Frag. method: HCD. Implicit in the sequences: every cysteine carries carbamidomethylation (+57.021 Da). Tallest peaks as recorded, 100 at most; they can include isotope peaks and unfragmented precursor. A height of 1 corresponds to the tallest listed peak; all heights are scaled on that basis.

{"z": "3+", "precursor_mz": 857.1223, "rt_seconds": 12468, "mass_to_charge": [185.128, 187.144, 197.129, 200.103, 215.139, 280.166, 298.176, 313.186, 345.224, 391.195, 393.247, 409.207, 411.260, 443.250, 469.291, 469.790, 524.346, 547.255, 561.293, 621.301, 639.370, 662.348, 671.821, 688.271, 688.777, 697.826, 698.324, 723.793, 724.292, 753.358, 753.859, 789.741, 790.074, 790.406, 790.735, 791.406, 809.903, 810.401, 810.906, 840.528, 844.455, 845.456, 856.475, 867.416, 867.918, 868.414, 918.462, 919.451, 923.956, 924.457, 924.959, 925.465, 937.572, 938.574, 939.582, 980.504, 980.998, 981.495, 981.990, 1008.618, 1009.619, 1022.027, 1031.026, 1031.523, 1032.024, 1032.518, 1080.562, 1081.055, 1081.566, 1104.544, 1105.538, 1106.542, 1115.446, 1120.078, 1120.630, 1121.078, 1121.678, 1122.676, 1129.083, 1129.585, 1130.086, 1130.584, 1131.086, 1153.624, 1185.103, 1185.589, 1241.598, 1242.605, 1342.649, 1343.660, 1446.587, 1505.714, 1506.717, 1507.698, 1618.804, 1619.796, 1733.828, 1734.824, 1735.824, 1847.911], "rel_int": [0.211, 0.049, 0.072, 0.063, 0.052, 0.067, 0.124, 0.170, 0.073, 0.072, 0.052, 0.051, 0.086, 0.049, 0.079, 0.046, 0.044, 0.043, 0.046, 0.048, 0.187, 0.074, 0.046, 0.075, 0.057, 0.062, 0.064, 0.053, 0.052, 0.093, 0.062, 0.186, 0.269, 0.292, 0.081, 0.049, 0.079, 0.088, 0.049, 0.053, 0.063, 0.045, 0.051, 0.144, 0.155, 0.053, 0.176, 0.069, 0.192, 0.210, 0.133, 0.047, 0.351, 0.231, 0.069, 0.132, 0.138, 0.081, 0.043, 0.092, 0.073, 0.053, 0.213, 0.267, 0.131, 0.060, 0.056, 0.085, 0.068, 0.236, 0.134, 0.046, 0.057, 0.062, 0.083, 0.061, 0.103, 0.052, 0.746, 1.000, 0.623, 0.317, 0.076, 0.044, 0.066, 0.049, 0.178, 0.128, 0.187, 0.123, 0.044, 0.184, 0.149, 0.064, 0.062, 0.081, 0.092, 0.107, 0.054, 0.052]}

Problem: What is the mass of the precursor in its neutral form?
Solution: 2568.345 Da, found by subtracting 1.00728 from the m/z and multiplying the difference by 3.

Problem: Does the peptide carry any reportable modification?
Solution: No, nothing to report.

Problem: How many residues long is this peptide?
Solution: Peptide length = 22 residues.

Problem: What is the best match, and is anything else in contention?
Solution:
#1 LAQPVTLLDIYTHWQQTSELGR (confident, 99%)

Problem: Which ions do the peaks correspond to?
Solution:
y3 345.224
y5 561.293
y6 662.348
y8 918.462
y9 1104.544
y10 1241.598
y10++ 621.301
y11 1342.649
y11++ 671.821
y12 1505.714
y12++ 753.358
y13 1618.804
y13++ 809.903
y14 1733.828
y14++ 867.416
y15++ 923.956
y16++ 980.504
y17++ 1031.026
y18++ 1080.562
y19++ 1129.083
b2 185.128
b3 313.186
y17-H2O++ 1022.027
y19-H2O++ 1120.078
TL-CO internal 187.144
PV internal 197.129
AQ internal 200.103
TL internal 215.139
PVT-H2O internal 280.166
PVT internal 298.176
PVTL internal 411.260
TLLD internal 443.250
PVTLL internal 524.346
PVTLLD internal 639.370
y12++ isotope 753.859
y13++ isotope 810.401
y13++ 2nd isotope 810.906
y14++ isotope 867.918
y14++ 2nd isotope 868.414
y15++ isotope 924.457
y15++ 2nd isotope 924.959
y15++ 3rd isotope 925.465
y16++ isotope 980.998
y16++ 2nd isotope 981.495
y16++ 3rd isotope 981.990
y17++ isotope 1031.523
y17++ 2nd isotope 1032.024
y17++ 3rd isotope 1032.518
y18++ isotope 1081.055
y9 isotope 1105.538
y9 2nd isotope 1106.542
y19++ isotope 1129.585
y19++ 2nd isotope 1130.086
y19++ 3rd isotope 1130.584
y10 isotope 1242.605
y11 isotope 1343.660
y12 isotope 1506.717
y13 isotope 1619.796
y14 isotope 1734.824
y14 2nd isotope 1735.824

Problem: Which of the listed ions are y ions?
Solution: y3, y5, y6, y8, y9, y10, y11, y12, y13, y14, y15, y16, y17, y18 and y19.

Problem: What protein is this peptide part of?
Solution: Treacle protein (TCOF1, Q13428), residues 40 to 61.

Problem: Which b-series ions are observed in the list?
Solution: b2 and b3.